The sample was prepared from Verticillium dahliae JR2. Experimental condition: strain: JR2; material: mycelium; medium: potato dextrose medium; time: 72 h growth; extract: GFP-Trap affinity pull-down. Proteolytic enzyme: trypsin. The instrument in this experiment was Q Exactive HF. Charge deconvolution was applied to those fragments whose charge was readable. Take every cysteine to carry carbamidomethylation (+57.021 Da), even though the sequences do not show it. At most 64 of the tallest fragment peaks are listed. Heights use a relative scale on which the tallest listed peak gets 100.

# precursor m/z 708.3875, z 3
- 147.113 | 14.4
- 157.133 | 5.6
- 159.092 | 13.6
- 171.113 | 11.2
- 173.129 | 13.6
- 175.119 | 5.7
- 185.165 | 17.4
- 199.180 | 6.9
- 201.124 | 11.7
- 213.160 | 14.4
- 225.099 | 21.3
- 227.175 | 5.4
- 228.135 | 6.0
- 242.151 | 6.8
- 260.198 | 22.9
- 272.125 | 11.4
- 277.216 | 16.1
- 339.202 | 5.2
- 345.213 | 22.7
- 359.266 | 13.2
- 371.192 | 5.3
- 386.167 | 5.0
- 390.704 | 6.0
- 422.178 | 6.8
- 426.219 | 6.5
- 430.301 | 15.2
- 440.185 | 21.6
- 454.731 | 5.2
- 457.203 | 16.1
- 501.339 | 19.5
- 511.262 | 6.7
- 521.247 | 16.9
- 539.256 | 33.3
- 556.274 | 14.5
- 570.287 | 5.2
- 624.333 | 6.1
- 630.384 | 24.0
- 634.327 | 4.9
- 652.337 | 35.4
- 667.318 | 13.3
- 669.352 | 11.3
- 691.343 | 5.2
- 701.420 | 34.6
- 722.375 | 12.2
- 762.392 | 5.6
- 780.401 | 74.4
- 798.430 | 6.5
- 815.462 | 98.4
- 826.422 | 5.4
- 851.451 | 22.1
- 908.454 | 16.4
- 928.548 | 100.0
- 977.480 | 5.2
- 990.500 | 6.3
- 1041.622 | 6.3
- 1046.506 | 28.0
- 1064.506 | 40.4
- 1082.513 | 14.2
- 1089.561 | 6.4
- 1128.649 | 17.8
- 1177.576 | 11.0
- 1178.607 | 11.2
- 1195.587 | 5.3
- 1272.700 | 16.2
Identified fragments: {"147.113": "y1 +K", "260.198": "y2 +L", "359.266": "y3 +V", "430.301": "y4 +A", "501.339": "y5 +A", "630.384": "y6 +E", "701.420": "y7 +A", "815.462": "y8 +N", "928.548": "y9 +L", "1041.622": "y10 +I", "1128.649": "y11 +S", "1272.700": "y13 +GS", "225.099": "b2 +SH", "440.185": "b4 +NT", "539.256": "b5 +V", "652.337": "b6 +I", "780.401": "b8 +GA", "390.704": "b8++", "851.451": "b9 +A", "426.219": "b9++", "908.454": "b10 +G", "454.731": "b10++", "1082.513": "b12 +SS", "1195.587": "b13 +I", "798.430": "y8-NH3", "422.178": "b4-H2O", "521.247": "b5-H2O", "634.327": "b6-H2O", "691.343": "b7-H2O", "762.392": "b8-H2O", "977.480": "b11-H2O", "1064.506": "b12-H2O", "1177.576": "b13-H2O", "511.262": "a5", "171.113": "int. IG", "173.129": "int. TV-CO", "185.165": "int. VI-CO", "199.180": "int. IL-CO", "201.124": "int. TV", "213.160": "int. VI", "227.175": "int. IL", "228.135": "int. LN", "242.151": "int. IGA", "272.125": "int. AEA", "371.192": "int. EAAV", "386.167": "int. NAEA"}
Suggested sequence: SHNTVIGAAGSSILNAEAAVLK
Probability correct: 0.99
Competing matches: n/a
Modified residues: none | Elemental formula: C91H155N27O31 | Monoisotopic mass: 2122.1382 Da | Precursor error: +1.1 ppm | Share of listed intensity explained: 81% | Backbone bonds with an ion: 18 of 21 | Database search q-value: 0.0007 | Neutral mass: 2122.141 Da | Order not fixed by the main ion series: S1-H2, N3-T4, G7-A8